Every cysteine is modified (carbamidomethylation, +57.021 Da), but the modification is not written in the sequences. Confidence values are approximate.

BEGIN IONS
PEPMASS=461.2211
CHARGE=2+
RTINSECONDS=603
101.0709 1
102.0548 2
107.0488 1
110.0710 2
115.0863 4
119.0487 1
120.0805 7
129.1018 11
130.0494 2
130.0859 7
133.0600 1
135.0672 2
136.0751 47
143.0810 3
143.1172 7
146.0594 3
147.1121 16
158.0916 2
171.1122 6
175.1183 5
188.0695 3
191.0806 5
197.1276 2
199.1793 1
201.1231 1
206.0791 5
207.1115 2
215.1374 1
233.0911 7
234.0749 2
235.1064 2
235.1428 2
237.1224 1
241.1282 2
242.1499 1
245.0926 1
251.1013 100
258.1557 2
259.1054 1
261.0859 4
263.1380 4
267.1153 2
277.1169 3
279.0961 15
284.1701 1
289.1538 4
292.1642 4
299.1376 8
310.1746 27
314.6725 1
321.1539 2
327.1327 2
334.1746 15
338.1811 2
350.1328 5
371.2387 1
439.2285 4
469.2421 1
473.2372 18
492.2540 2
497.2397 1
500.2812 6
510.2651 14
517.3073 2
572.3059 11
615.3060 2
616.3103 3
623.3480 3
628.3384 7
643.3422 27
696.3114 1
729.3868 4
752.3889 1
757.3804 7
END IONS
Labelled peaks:
y1	147.1121
y2	310.1746
y3	473.2372
y4	572.3059
y5	643.3422
b2	279.0961
b3	350.1328
y1-H2O	129.1018
y1-NH3	130.0859
y2-H2O	292.1642
b2-H2O	261.0859
a2	251.1013
int AV-CO	143.1172
int AV	171.1122
int YA-CO	207.1115
int YA	235.1064
int VY-CO	235.1428
int VY	263.1380
int YY-CO	299.1376
int YY	327.1327
int YAV	334.1746
int YAVY	497.2397
imm(Y)	136.0751
Rank 1: DYAVYYK [98%]
Molecular formula: C45H60N8O13
Monoisotopic mass: 920.4280 Da
Error: -0.4 ppm
Source protein: C2H2-type zinc finger-containing protein (DDB_G0290029, Q54GN9)
Residues: 282-288
Order taken from the database: D1-Y2

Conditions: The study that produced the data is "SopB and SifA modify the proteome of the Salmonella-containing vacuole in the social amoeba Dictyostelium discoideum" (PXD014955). Species listed for the study: Dictyostelium discoideum and Salmonella enterica subsp. enterica serovar Typhimurium str. 14028S. Sample details: fraction: gel slice 6. Protease: trypsin. Instrument and fragmentation method: Q Exactive, HCD.